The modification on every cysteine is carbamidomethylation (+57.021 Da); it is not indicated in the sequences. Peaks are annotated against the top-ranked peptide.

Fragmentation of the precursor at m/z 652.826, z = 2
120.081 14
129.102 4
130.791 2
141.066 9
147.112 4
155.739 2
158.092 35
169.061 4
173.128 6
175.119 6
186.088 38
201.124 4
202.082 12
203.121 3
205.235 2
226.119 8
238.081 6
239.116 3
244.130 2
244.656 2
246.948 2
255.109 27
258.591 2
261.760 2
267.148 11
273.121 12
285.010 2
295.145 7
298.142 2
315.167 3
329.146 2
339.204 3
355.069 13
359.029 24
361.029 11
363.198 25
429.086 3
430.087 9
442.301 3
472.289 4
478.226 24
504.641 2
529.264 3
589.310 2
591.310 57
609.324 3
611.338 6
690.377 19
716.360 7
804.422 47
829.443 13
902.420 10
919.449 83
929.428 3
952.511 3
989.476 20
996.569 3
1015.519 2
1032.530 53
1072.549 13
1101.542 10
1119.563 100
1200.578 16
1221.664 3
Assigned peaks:
175.119: y1 +R
363.198: y3 +TS
478.226: y4 +D
591.310: y5 +L
690.377: y6 +V
804.422: y7 +N
919.449: y8 +D
1032.530: y9 +L
1119.563: y10 +S
186.088: b2 +NA
273.121: b3 +S
902.420: y8-NH3
169.061: b2-NH3
255.109: b3-H2O
158.092: a2
173.128: SL-CO internal
201.124: SL internal
329.146: DNV internal
Putative peptide: NASLDNVLDTSR
Confidence: confident
Modified residues: none | Molecular formula: C52H89N17O22 | Species: Trichoplusia ni | Neutral mass: 1303.637 Da | Residues the ladder does not order: N1-A2, T10-S11

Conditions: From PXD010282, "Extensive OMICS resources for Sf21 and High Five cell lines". Species in the dataset: Spodoptera frugiperda and Trichoplusia ni. Enzyme used for proteolysis: trypsin. The software merged each recognised isotope cluster into one peak at charge 1.